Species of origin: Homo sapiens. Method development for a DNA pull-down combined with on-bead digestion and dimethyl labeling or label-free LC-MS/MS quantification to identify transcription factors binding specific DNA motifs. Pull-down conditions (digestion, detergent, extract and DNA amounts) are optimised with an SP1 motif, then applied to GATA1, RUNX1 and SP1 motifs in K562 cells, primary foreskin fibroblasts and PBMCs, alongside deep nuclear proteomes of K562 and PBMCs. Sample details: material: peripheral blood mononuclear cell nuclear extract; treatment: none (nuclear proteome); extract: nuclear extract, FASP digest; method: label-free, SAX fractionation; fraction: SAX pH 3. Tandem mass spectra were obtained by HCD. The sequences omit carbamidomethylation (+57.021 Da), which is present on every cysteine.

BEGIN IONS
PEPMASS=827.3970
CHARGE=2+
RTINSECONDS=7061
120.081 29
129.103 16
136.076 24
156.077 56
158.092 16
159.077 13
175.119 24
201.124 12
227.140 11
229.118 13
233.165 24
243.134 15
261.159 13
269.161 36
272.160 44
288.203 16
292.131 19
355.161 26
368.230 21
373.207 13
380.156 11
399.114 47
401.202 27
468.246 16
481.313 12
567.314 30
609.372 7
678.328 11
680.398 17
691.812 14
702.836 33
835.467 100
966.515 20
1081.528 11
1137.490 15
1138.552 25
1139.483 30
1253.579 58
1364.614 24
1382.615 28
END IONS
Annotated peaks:
- 156.077: y1
- 159.077: b2
- 243.134: IE internal
- 269.161: y2
- 272.160: b3
- 355.161: PEQ internal
- 368.230: y3
- 373.207: a4
- 401.202: b4
- 468.246: PEQI internal
- 481.313: y4
- 567.314: PEQIV internal
- 609.372: y5
- 680.398: PEQIVI internal
- 691.812: y12++
- 835.467: y7
- 966.515: y8
- 1081.528: y9
- 1138.552: y10
- 1253.579: y11
- 1364.614: y12-H2O
- 1382.615: y12
Match: TGIEN[+0.9840]GDMPEQIVIH
Match probability: 99%
PTMs: deamidation on N5
Precursor mass error: +4.7 ppm
Matched intensity: 63%
Backbone bonds with an ion: 12 of 14
Organism: Homo sapiens
Order taken from the database: T1-G2, P9-E10